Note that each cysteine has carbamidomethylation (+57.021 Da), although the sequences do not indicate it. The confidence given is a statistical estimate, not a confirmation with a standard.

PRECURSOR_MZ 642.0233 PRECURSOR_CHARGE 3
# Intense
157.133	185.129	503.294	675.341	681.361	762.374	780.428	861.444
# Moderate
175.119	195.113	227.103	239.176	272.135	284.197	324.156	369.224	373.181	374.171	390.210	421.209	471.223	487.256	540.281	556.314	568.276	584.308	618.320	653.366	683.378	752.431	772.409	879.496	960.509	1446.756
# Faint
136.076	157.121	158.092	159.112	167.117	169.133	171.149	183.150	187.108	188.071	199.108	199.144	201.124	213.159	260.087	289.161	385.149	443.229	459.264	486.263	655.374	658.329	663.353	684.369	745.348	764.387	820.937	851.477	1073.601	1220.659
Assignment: ALVPPPEFIVVSGDLTNR
Conf.: confident
PTMs: none
Monoisotopic mass: 1923.0466 Da
Mass error: +0.8 ppm
Backbone bonds with an ion: 15 of 17
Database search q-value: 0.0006
Peaks accounted for: 157.13 a2, 158.09 y1-17, 159.11 internal-VS-28, 167.12 b2-18, 171.15 internal-VV-28, 175.12 y1, 185.13 b2, 187.11 internal-VS, 195.11 internal-PP, 199.11 internal-PE-28, 199.14 internal-VV, 213.16 internal-LV, 227.10 internal-PE, 260.09 internal-SGD, 272.14 y2-17, 284.20 b3, 289.16 y2, 324.16 internal-PPE, 373.18 y3-17, 374.17 internal-PEF, 390.21 y3, 421.21 internal-PPPE, 471.22 internal-PPEF, 486.26 y4-17, 487.26 internal-PEFI, 503.29 y4, 568.28 internal-PPPEF, 584.31 internal-PPEFI, 618.32 y5, 675.34 y6, 681.36 internal-PPPEFI, 683.38 internal-PPEFIV, 745.35 y7-17, 762.37 y7, 772.41 y14^2, 820.94 y15^2, 861.44 y8, 960.51 y9, 1073.60 y10, 1220.66 y11, 1446.76 y13

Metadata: Enzymatic digestion was performed using trypsin. Precursors were fragmented using HCD; instrument: Q Exactive.